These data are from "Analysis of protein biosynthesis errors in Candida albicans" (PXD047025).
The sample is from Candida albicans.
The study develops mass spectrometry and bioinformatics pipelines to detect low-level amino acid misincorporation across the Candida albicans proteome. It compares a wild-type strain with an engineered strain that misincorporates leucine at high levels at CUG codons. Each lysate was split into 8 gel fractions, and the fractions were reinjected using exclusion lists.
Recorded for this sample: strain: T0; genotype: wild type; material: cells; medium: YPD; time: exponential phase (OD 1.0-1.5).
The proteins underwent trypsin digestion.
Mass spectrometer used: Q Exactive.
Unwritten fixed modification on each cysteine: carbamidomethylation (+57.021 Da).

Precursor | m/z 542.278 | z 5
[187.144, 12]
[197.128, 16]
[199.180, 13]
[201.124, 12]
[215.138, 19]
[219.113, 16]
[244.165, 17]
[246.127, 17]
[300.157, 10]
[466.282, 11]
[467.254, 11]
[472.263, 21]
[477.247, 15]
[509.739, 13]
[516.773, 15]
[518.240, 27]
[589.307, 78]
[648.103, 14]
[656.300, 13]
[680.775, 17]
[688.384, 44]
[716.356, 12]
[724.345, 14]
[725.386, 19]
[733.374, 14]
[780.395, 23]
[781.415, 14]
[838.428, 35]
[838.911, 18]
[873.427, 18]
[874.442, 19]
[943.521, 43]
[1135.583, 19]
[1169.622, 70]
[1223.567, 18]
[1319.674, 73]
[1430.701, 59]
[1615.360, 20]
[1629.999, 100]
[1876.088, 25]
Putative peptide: GRVFEVCLADLQGSEDHSYRKIK (prob. 0.60)
Annotated peaks:
[187.144, 12] (unknown)
[197.128, 16] (unknown)
[199.180, 13] (unknown)
[201.124, 12] (unknown)
[215.138, 19] (unknown)
[219.113, 16] (unknown)
[244.165, 17] (unknown)
[246.127, 17] (unknown)
[300.157, 10] (int(LAD))
[466.282, 11] (y7(2+))
[467.254, 11] (unknown)
[472.263, 21] (unknown)
[477.247, 15] (unknown)
[509.739, 13] (unknown)
[516.773, 15] (b9(2+))
[518.240, 27] (unknown)
[589.307, 78] (b5)
[648.103, 14] (unknown)
[656.300, 13] (unknown)
[680.775, 17] (unknown)
[688.384, 44] (b6)
[716.356, 12] (unknown)
[724.345, 14] (unknown)
[725.386, 19] (unknown)
[733.374, 14] (unknown)
[780.395, 23] (unknown)
[781.415, 14] (unknown)
[838.428, 35] (y14(2+))
[838.911, 18] (unknown)
[873.427, 18] (unknown)
[874.442, 19] (unknown)
[943.521, 43] (unknown)
[1135.583, 19] (unknown)
[1169.622, 70] (unknown)
[1223.567, 18] (unknown)
[1319.674, 73] (y11)
[1430.701, 59] (y12-NH3)
[1615.360, 20] (unknown)
[1629.999, 100] (unknown)
[1876.088, 25] (unknown)